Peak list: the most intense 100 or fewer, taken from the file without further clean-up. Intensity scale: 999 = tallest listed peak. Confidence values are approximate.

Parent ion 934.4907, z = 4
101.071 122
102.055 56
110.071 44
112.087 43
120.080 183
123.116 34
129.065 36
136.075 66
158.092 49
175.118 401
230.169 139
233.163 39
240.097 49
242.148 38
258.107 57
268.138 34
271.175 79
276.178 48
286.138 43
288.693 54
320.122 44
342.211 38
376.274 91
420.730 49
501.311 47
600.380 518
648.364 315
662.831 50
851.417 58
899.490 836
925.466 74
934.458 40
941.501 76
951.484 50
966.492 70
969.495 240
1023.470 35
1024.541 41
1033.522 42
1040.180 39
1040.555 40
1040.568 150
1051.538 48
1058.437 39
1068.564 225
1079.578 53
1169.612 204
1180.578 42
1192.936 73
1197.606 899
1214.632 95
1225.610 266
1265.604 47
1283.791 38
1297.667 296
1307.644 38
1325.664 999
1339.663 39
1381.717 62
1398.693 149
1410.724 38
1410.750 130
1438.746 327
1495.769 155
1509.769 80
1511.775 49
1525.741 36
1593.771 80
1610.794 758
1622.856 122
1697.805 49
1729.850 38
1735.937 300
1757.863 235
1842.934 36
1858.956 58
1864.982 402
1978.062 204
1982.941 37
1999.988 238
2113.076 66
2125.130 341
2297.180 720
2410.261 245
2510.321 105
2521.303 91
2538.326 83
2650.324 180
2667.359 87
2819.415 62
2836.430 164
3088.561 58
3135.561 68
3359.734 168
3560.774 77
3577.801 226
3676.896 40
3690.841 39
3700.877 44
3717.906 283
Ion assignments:
y1: 175.12
y5: 501.31
y6: 600.38
y9: 899.49
y12: 1225.61
y13: 1381.72
y14: 1509.77
y15: 1622.86
y16: 1735.94
y17: 1864.98
y18: 1978.06
y19: 2125.13
y21: 2297.18
y22: 2410.26
y23: 2538.33
y24: 2667.36
b3: 648.36
b6: 969.50
b7: 1068.56
b8: 1197.61
b9: 1325.66
b10: 1438.75
b11: 1495.77
b12: 1610.79
b13: 1757.86
b15: 1999.99
b16: 2113.08
b19: 2510.32
b22: 2836.43
b25: 3135.56
y1-17: 158.09
y2-17: 271.18
y3-17: 342.21
y23-17: 2521.30
y24-17: 2650.32
b5-17: 851.42
b6-18: 951.48
b7-17: 1051.54
b8-17: 1180.58
b9-18: 1307.64
b12-17: 1593.77
b22-17: 2819.42
a6: 941.50
a7: 1040.57
a8: 1169.61
a9: 1297.67
a10: 1410.75
int. EQ-18: 240.10
int. QL: 242.15
int. EQ: 258.11
int. LGD: 286.14
int. GDF: 320.12
imm Q: 101.07
imm E: 102.06
imm R-17: 112.09
imm F: 120.08
imm Y: 136.08
intact tag: 230.17
Possible peptides:
1) [TMT6plex]-FRDGYTVEQLGDFIELLQRPNDSPDVAAALR (confident, 98%)
Mods: a TMT 6/10/11-plex tag on the N-terminus
Formula: C163[13C]4H261N44[15N]O52
Theoretical neutral mass: 3733.9267 Da
Precursor mass error: +1.9 ppm
Matched intensity: 82%
Backbone bonds with an ion: 19 of 30
Organism: Nematostella vectensis
Order taken from the database: F1-D3, G4-T6, P20-D22, S23-D25, A27-L30

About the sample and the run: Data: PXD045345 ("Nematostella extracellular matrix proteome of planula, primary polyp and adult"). Source organism: Nematostella vectensis. Recorded for this sample: material: decellularized mesoglea (extracellular matrix). Protease used: trypsin. Run on Q Exactive.